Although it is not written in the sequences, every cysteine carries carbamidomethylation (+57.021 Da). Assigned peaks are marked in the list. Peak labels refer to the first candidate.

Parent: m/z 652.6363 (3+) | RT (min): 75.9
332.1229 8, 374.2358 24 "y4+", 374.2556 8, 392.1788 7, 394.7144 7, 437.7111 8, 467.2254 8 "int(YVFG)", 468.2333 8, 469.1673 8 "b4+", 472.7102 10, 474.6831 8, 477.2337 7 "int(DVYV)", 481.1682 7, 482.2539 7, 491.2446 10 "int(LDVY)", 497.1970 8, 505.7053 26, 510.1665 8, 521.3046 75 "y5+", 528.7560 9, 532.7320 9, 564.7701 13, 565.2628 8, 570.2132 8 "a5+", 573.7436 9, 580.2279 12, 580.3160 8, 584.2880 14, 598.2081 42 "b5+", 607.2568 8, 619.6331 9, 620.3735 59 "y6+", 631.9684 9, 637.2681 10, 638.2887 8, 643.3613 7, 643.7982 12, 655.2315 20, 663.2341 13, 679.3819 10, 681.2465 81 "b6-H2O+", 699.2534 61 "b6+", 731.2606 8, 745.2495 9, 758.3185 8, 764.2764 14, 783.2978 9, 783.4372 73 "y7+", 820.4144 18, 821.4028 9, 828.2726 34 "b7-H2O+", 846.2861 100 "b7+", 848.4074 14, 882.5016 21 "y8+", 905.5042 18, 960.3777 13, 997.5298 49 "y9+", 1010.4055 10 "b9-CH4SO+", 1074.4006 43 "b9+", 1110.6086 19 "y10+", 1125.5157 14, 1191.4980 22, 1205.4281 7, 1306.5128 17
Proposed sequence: DHTDETM[Oxidation]LDVYVFGIGK - almost certain, 99%
Modifications: oxidation on M7 | Elemental formula: C86H130N20O30S | Calculated monoisotopic mass: 1954.8982 Da | Cleavages seen: 10 of 16 | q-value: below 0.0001 | Protein match: C3/C5 convertase (si:ch1073-280e3.1, A0A8C9ZQZ6) | Position in protein: 423-439 | Order not fixed by the main ion series: D1-D4, G14-K17

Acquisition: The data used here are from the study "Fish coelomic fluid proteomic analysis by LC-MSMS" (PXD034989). Protease used: trypsin. These spectra were measured on timsTOF Pro.